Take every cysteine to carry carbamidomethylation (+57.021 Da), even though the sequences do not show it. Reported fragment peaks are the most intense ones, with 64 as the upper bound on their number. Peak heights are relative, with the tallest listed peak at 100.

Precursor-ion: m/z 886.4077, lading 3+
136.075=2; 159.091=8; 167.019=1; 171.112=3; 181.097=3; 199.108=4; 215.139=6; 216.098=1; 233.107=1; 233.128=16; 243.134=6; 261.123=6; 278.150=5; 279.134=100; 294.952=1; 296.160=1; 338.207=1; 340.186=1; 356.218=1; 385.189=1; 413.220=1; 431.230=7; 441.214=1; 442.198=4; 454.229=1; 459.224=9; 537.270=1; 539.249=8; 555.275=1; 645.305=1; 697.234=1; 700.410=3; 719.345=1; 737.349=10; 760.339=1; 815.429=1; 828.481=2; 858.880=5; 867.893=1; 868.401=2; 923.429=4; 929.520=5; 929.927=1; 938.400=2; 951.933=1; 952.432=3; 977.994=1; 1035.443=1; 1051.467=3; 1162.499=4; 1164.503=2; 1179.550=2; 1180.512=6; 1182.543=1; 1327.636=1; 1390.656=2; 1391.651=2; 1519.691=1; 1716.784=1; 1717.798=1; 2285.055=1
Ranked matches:
* EIIQN[Deamidated]GHEEEPLENTWPTPYPY (85%)
* EIIQ[Deamidated]NGHEEEPLENTWPTPYPY (10%)
Modified residues: deamidation on N5 | Elemental formula: C121H169N27O41 | Precursor mass error: +1.6 ppm | Share of listed intensity explained: 77% | Species: Homo sapiens | Residues whose order the peaks leave open: E1-I2, Q4-E9, P11-L12, N14-T15, P17-T18, P21-Y22
Fragment assignments for the leading candidate: 279.13 [y(2)], 442.20 [y(3)], 539.25 [y(4)], 737.35 [y(6)], 923.43 [y(7)], 243.13 [b(2)], 356.22 [b(3)], 1051.47 [b(9)], 1180.51 [b(10)], 1390.66 [b(12)], 1519.69 [b(13)], 867.89 [b(15)²⁺], 261.12 [y(2)-H2O], 719.35 [y(6)-H2O], 338.21 [b(3)-H2O], 1162.50 [b(10)-H2O], 1716.78 [b(15)-H2O], 951.93 [b(16)-H2O²⁺], 215.14 [a(2)], 171.11 [internal-PT-CO], 181.10 [internal-PT-H2O], 199.11 [internal-PT], 216.10 [internal-NT], 278.15 [internal-PTP-H2O], 296.16 [internal-PTP], 340.19 [internal-EPL], 385.19 [internal-TWP], 454.23 [internal-PLEN], 459.22 [internal-PTPY], 555.28 [internal-PLENT], 136.08 [Imm-Y], 159.09 [Imm-W], 868.40 [b(15)²⁺ M+1], 1391.65 [b(12) M+1], 1717.80 [b(15)-H2O M+1]

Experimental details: Organism(s): Homo sapiens. Note that fragmentation was by HCD.